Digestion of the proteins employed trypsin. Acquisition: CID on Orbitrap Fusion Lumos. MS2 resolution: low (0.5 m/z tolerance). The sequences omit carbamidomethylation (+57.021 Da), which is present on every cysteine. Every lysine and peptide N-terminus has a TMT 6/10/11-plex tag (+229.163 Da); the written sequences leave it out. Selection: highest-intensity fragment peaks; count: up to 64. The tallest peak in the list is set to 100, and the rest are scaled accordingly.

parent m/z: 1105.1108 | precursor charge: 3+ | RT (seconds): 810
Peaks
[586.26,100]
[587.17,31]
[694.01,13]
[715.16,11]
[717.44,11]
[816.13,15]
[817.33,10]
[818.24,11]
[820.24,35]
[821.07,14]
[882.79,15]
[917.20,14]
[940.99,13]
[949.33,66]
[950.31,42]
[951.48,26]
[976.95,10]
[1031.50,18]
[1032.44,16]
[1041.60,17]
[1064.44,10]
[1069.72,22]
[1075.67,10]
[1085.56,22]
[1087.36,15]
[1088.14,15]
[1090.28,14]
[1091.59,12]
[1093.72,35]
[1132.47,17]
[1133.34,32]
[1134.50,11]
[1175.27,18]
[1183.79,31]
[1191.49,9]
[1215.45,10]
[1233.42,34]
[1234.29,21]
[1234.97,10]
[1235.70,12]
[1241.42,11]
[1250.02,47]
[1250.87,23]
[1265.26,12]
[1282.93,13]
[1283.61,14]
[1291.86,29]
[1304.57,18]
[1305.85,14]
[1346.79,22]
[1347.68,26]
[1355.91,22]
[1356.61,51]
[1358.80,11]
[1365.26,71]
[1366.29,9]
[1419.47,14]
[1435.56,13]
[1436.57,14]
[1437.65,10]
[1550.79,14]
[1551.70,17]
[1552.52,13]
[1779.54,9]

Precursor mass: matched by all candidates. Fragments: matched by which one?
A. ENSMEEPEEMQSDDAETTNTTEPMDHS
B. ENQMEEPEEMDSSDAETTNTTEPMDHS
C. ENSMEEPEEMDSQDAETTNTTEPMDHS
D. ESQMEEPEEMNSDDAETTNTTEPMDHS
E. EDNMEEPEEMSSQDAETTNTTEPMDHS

Selected: C, ENSMEEPEEMDSQDAETTNTTEPMDHS.

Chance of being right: 99%
Matched peaks: 586.26 (y5); 587.17 (y5 13C); 715.16 (y6); 717.44 (y13(2+)); 816.13 (y7); 820.24 (b5); 821.07 (b5 13C); 917.20 (y8); 940.99 (b14(2+)); 949.33 (b6); 950.31 (b6 13C); 1031.50 (y9); 1091.59 (b17(2+)); 1132.47 (y10); 1215.45 (y11-H2O); 1233.42 (y11); 1234.29 (y11 13C); 1304.57 (b9); 1435.56 (b10); 1436.57 (b10 13C)